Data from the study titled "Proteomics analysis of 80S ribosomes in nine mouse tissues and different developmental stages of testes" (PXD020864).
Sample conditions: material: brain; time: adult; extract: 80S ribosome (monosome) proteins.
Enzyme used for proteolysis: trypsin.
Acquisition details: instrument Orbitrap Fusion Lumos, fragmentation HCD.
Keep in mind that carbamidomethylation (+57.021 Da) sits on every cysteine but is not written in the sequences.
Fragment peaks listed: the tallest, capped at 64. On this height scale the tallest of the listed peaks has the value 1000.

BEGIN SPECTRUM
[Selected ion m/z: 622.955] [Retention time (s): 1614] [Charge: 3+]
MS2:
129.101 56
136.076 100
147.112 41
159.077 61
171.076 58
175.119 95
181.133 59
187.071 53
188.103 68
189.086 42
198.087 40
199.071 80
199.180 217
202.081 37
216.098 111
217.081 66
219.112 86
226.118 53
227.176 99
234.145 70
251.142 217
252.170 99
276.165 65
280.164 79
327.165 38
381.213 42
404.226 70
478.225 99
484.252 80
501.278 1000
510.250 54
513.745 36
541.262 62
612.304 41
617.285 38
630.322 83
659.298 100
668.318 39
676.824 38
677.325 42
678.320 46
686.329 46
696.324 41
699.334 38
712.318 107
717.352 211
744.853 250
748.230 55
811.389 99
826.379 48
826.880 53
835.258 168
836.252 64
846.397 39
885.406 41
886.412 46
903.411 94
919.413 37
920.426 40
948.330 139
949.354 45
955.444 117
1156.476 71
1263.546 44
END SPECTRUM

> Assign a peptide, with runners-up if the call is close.
NTYPKDEAHVSDEFSK, very high

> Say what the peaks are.
129.101 [y1-H2O], 136.076 [immonium Y], 147.112 [y1], 188.103 [a2], 198.087 [b2-H2O], 199.071 [b2-NH3], 216.098 [b2], 234.145 [y2], 381.213 [y3], 510.250 [y4], 541.262 [internal-PKDEA], 617.285 [prec-NH3+++], 678.320 [internal-PKDEAH], 696.324 [y12++], 712.318 [y6], 744.853 [y13++], 811.389 [y7], 826.379 [y14++], 826.880 [y14++ isotope], 919.413 [b8], 1263.546 [y11]
Likely interfering peptide: IISAHGCKVDNSSLTGESEPQTR (4+), giving 175.119 [y1], 227.176 [b2], 276.165 [y2], 404.226 [y3], 501.278 [y4], 630.322 [y5], 717.352 [y6], 846.397 [y7], 903.411 [y8]